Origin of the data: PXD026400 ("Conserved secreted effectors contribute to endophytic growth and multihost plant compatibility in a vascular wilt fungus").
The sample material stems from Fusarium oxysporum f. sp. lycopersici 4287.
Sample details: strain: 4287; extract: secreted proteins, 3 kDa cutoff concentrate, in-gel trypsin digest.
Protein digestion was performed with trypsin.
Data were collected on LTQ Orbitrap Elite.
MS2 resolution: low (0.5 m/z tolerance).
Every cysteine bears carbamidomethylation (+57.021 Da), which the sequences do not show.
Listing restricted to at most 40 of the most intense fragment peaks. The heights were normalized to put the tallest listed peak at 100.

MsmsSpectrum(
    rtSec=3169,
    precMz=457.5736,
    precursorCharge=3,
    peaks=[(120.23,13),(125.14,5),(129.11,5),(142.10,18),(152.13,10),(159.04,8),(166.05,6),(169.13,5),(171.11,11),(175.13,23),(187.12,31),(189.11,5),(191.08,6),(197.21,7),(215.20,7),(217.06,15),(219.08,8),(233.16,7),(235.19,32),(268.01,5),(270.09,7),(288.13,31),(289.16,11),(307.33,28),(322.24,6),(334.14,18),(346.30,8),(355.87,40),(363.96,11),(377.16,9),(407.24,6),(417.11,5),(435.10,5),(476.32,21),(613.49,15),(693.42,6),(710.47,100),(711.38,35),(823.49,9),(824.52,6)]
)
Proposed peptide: LTDAFIPHVSDR, 0.99
Mods: none
Elemental formula: C61H95N17O19
Calculated mass: 1369.6990 Da
Error: -0.0 ppm
Species: Fusarium oxysporum
Order taken from the database: L1-T2, D3-F5, S10-D11
Interpreted peaks: 175.13 y1 | 377.16 y3 | 189.11 y3^2 | 476.32 y4 | 613.49 y5 | 307.33 y5^2 | 710.47 y6 | 355.87 y6^2 | 823.49 y7 | 215.20 b2 | 693.42 y6-17 | 197.21 b2-18 | 322.24 b6-18^2 | 187.12 a2 | 120.23 immonium F | 711.38 y6 13C | 824.52 y7 13C